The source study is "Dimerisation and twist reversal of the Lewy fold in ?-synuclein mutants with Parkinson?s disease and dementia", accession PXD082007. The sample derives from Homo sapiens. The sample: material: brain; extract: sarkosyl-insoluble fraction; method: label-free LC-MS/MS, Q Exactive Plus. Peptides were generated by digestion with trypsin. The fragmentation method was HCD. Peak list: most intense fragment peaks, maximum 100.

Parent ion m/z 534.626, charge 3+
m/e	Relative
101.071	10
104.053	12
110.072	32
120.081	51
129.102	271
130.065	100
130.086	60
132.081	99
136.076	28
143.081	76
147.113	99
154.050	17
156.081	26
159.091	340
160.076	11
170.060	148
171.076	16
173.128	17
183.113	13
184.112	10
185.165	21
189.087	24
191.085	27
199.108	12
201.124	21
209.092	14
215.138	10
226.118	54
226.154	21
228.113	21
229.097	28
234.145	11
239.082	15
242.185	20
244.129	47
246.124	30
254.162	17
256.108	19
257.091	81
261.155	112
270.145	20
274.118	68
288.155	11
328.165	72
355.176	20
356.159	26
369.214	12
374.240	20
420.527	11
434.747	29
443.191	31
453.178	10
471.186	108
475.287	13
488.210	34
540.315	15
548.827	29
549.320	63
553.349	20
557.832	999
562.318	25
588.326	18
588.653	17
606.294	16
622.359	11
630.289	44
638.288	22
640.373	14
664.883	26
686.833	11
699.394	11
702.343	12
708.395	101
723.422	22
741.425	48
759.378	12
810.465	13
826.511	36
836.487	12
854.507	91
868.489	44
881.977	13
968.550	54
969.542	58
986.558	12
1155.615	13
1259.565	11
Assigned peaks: y1-H2O+ at 129.10 | y1-NH3+ at 130.09 | y1+ at 147.11 | W immonium at 159.09 | internal ST-H2O at 171.08 | internal SI-CO at 173.13 | internal SI-H2O at 183.11 | internal ST at 189.09 | internal SI at 201.12 | internal TL at 215.14 | y2-NH3+ at 244.13 | a2+ at 246.12 | internal PR at 254.16 | b2-H2O+ at 256.11 | y2+ at 261.16 | internal SIS-H2O at 270.15 | b2+ at 274.12 | internal SIS at 288.16 | b3-H2O+ at 355.18 | y3+ at 374.24 | y4+ at 475.29 | b4+ at 488.21 | y10-H2O++ at 548.83 | y10-NH3++ at 549.32 | y10++ at 557.83 | y5+ at 562.32 | internal PRVSIS at 640.37 | y12++ at 664.88 | y13-H2O++ at 699.39 | y13++ at 708.40
Call: WSVDPRVSISTLNK [almost certain]
Share of listed intensity explained: 58% | Bond coverage: 8 of 13 | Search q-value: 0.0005 | Protein: Neuronal growth regulator 1 (NEGR1, Q7Z3B1) | Protein positions: 85-98 | Residues the ladder does not order: V3-D4, P5-I9